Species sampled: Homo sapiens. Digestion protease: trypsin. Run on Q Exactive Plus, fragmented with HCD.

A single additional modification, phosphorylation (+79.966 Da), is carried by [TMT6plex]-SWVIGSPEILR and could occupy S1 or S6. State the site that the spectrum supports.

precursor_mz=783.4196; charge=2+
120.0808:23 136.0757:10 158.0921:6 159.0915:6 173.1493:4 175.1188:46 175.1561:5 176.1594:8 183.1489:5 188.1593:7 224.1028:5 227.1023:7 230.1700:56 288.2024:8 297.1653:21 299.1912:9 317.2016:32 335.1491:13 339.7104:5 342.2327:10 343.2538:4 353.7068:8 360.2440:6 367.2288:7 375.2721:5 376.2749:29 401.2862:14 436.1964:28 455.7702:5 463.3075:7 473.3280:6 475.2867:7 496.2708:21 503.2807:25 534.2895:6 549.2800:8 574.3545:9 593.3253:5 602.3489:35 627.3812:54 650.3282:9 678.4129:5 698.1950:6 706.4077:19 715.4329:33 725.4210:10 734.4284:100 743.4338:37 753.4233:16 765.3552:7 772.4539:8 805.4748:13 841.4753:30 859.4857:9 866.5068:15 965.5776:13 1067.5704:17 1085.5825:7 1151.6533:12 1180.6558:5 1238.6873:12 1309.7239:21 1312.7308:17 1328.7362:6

The peptide is [TMT6plex]-SWVIGS[Phospho]PEILR; the site is S6. b1+ at 317.2016, b3+ at 602.3489 and b4+ at 715.4329 will fit S6 but will not fit S1.

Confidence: confident, 99%
Interpreted peaks: 734.4284 (precursor-H3PO4++); 230.1700 (cleaved tag); 627.3812 (y5+); 175.1188 (y1+); 602.3489 (b3+); 715.4329 (b4+); 317.2016 (b1+); 841.4753 (b6-H3PO4+); 503.2807 (b2+); 1067.5704 (b8-H3PO4+); 753.4233 (y7-H3PO4+); 866.5068 (y8-H3PO4+); 401.2862 (y3+); 965.5776 (y9-H3PO4+); 1151.6533 (y10-H3PO4+); 574.3545 (a3+); 288.2024 (y2+); 772.4539 (b5+); 475.2867 (a2+); 227.1023 (int(PE)); 158.0921 (y1-NH3+); 159.0915 (immonium W); 1180.6558 (b9-H3PO4+)